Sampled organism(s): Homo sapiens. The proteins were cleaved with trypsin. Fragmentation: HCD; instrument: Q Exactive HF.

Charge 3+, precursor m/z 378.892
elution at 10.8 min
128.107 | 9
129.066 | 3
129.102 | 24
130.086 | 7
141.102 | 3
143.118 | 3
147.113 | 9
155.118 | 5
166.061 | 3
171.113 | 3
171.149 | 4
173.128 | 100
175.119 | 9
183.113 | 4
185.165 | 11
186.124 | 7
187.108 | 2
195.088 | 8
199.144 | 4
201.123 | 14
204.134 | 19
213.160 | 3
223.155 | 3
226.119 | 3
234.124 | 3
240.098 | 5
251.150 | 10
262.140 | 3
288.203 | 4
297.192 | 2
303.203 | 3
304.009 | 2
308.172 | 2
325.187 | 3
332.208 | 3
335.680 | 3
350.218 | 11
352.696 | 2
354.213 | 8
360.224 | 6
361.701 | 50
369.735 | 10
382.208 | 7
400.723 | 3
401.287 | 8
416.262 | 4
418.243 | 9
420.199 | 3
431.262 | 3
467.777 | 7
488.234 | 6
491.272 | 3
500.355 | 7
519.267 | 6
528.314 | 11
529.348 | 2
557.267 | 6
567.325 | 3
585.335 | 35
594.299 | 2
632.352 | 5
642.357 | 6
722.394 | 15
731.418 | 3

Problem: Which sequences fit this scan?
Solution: TVVLHGPAGVGK
P(correct): 99%

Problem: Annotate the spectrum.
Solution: 129.07 [internal AG], 129.10 [y1-18], 130.09 [y1-17], 147.11 [y1], 171.15 [internal VV-28], 173.13 [a2], 183.11 [b2-18], 185.17 [internal VL-28], 186.12 [y2-18], 187.11 [y2-17], 195.09 [internal HG], 199.14 [internal VV], 201.12 [b2], 204.13 [y2], 213.16 [internal VL], 223.16 [internal LH-28], 226.12 [internal GPA], 251.15 [internal LH], 303.20 [y3], 308.17 [internal LHG], 325.19 [internal PAGV], 350.22 [internal VLH], 360.22 [y4], 361.70 [y8^2], 382.21 [internal PAGVG], 418.24 [y9^2], 431.26 [y5], 467.78 [y10^2], 528.31 [y6], 585.34 [y7], 722.39 [y8]

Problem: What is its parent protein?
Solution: NACHT, LRR and PYD domains-containing protein 7 (NLRP7, Q8WX94), residues 173 to 184.